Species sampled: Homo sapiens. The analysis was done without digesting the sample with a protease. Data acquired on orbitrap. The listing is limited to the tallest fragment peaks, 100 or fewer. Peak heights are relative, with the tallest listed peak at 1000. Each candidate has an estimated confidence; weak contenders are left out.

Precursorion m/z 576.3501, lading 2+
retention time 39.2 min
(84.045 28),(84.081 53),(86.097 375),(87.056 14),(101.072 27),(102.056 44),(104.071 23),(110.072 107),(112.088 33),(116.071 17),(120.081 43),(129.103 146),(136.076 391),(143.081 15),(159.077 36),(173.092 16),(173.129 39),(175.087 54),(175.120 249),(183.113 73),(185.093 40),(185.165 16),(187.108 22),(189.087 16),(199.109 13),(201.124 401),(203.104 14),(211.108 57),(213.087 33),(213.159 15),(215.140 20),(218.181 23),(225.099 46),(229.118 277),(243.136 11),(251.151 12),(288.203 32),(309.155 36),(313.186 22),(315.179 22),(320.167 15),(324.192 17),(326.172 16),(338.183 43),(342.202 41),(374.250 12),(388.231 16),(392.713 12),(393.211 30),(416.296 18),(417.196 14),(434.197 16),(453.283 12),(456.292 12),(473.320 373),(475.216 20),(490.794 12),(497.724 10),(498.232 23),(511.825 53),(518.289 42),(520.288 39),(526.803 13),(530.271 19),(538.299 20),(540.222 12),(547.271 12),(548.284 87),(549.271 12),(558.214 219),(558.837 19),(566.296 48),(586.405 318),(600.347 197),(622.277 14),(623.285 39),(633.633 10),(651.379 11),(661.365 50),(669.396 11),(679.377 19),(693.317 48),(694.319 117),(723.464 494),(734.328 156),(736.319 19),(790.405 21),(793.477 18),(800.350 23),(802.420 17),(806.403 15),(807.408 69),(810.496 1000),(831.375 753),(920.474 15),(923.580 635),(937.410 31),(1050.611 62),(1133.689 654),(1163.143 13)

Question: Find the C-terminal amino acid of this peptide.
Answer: That is arginine (R).

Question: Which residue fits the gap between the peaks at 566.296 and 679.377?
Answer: Peak-to-peak difference 113.081; matches leucine or isoleucine (L/I), residue mass 113.084.

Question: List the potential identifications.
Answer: EVISHIGKLR - firm

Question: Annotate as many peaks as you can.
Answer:
- 84.045: E-18 immonium
- 84.081: K-17 immonium
- 86.097: L/I immonium
- 102.056: a1
- 110.072: H immonium
- 112.088: R-17 immonium
- 175.120: y1
- 185.165: int. VI-28
- 201.124: a2
- 211.108: b2-18
- 213.159: int. VI
- 225.099: int. SH
- 229.118: b2
- 251.151: int. HI
- 288.203: y2
- 324.192: b3-18
- 338.183: int. ISH
- 342.202: b3
- 416.296: y3
- 453.283: y8-18^2
- 456.292: y4-17
- 473.320: y4
- 511.825: y9^2
- 538.299: a5
- 548.284: b5-18
- 566.296: b5
- 586.405: y5
- 661.365: b6-18
- 679.377: b6
- 723.464: y6
- 793.477: y7-17
- 810.496: y7
- 923.580: y8

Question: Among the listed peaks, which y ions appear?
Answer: y1, y2, y3, y4, y5, y6, y7, y8 and y9.

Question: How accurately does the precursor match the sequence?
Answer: From the calculated m/z, 576.3484, an error of +3.0 ppm follows.

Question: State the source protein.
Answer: Syntaxin-18 (STX18, Q9P2W9), residues 55 to 64.

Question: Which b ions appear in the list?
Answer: b2, b3, b5 and b6.